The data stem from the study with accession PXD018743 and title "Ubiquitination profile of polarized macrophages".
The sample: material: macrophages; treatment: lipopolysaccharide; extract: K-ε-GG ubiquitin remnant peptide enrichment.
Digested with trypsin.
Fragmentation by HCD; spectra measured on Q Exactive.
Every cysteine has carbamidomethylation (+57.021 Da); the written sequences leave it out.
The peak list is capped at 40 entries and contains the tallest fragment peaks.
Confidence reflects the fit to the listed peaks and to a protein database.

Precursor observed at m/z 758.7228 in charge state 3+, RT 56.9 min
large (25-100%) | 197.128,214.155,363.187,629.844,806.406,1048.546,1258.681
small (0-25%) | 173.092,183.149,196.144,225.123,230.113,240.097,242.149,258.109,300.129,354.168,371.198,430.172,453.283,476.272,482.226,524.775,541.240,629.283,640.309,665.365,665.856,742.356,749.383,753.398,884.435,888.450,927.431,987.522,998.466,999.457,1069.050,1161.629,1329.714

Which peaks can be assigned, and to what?
363.187 (y3 +SEK), 476.272 (y4 +L), 749.383 (y6 +CL), 806.406 (y7 +G), 1048.546 (y8 +K(gg)), 524.775 (y8²⁺), 1161.629 (y9 +L), 1258.681 (y10 +P), 629.844 (y10²⁺), 1329.714 (y11 +A), 665.365 (y11²⁺), 888.450 (y15²⁺), 242.149 (b2 +QL), 173.092 (y3-H2O²⁺), 225.123 (b2-NH3), 354.168 (b3-NH3), 482.226 (b4-NH3), 742.356 (b6-H2O), 927.431 (b8-H2O), 998.466 (b9-H2O), 999.457 (b9-NH3), 214.155 (a2), 230.113 (int. EQ-CO), 240.097 (int. EQ-H2O), 258.109 (int. EQ), 300.129 (int. NGQ), 453.283 (int. PLK(gg))

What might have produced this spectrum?
  QLEQFNGQAPLK(gg)GCLLSEK (0.99)

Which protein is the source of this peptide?
DNA dC->dU-editing enzyme APOBEC-3 (Apobec3, Q99J72), residues 277 to 295.